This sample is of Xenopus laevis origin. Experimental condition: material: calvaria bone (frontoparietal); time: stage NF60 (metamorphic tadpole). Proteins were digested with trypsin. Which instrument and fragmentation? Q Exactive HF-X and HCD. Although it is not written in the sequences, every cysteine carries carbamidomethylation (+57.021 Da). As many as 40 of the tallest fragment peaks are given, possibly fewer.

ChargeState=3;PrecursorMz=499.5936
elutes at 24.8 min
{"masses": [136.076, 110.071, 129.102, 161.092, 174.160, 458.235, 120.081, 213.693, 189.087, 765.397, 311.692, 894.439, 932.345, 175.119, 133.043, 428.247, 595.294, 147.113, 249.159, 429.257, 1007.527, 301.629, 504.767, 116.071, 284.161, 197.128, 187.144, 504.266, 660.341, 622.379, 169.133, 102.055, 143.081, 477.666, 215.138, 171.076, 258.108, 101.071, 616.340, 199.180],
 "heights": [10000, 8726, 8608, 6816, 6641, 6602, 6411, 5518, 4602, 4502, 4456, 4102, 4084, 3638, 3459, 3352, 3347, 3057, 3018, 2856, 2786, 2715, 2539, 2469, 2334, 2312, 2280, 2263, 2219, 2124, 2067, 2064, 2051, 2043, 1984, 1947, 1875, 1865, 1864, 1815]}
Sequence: TSSTIIEGLHPGER
Chance of being right: 99%
Close rivals: -
Chemical formula: C63H105N19O23
Monoisotopic mass: 1495.7631 Da
Mass error: -2.7 ppm
Bonds covered: 7 of 13
Protein match: Fibronectin type III domain-containing protein 1 (fndc1.L, A0A1L8G7K9)
Protein positions: 299-312
Measured neutral mass: 1495.759 Da
Order taken from the database: T1-S2, S3-I5, G8-L9, P11-E13
Explained peaks: 110.071 immonium H, 161.092 a2, 458.235 y4, 189.087 b2, 765.397 y7, 894.439 y8, 175.119 y1, 595.294 y5, 1007.527 y9, 504.767 y9++ 13C, 504.266 y9++, 102.055 immonium E, 171.076 b2-H2O, 258.108 b3-H2O